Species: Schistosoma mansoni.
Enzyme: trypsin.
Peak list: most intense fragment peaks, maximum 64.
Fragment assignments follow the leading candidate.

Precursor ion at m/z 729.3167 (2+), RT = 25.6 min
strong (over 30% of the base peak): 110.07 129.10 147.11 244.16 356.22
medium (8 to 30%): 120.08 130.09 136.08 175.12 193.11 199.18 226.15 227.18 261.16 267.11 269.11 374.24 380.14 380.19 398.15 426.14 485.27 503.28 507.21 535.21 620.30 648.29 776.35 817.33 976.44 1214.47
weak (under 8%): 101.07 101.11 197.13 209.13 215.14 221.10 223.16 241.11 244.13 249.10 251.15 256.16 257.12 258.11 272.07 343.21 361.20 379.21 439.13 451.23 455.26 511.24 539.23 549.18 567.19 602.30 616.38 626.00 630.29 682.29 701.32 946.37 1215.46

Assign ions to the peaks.
y1 +K (147.11), y2 +P (244.16), y5 +C(+57.02)YD (682.29), b2 +HM (269.11), b3 +E (398.15), b4 +H (535.21), b5 +I (648.29), b6 +Q (776.35), b9 +C(+57.02)YD (1214.47), y1-18 (129.10), y1-17 (130.09), y2-18 (226.15), b3-18 (380.14), b5-18 (630.29), a2 (241.11), a4 (507.21), a5 (620.30), int HI-28 (223.16), int EH-18 (249.10), int HI (251.15), int EH (267.11), int HIQ (379.21), int EHI (380.19), int C(+57.02)YD (439.13), int QC(+57.02)YD (567.19), Imm-Q (101.07), Imm-K (101.11), Imm-H (110.07), Imm-Y (136.08)

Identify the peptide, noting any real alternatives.
HMEHIQC(+57.02)YDPK
Certainty: high

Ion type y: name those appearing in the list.
y1, y2 and y5.

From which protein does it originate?
Glutamine synthetase (G4V9E4), residues 284 to 294.